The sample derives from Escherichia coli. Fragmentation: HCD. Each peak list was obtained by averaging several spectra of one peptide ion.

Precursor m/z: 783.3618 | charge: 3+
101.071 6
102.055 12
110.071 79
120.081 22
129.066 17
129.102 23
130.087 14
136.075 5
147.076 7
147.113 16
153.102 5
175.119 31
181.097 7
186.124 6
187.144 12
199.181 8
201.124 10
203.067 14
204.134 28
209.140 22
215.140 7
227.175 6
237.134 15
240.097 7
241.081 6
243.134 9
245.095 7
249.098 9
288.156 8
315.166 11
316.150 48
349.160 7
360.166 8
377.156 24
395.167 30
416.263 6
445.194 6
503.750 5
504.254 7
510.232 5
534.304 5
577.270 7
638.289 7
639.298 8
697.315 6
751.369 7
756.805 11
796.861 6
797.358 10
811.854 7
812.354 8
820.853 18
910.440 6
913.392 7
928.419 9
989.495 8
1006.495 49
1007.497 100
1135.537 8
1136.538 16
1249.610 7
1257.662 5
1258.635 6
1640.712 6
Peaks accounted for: y1 +K = 147.113 | y2 +G = 204.134 | y14 = 1640.712 | y14++ = 820.853 | b3 +EQH = 395.167 | y1-H2O = 129.102 | y1-NH3 = 130.087 | y2-H2O = 186.124 | y14-H2O++ = 811.854 | y14-NH3++ = 812.354 | b2-H2O = 240.097 | b2-NH3 = 241.081 | b3-H2O = 377.156 | b5-H2O = 577.270 | a1 = 102.055 | imm Q = 101.071 | imm H = 110.071 | imm F = 120.081
Best match: EQHVTIPAHQVNAEFFEEGK + a potassium ion in place of a proton (+37.956 Da) (site open) (confidence 90%)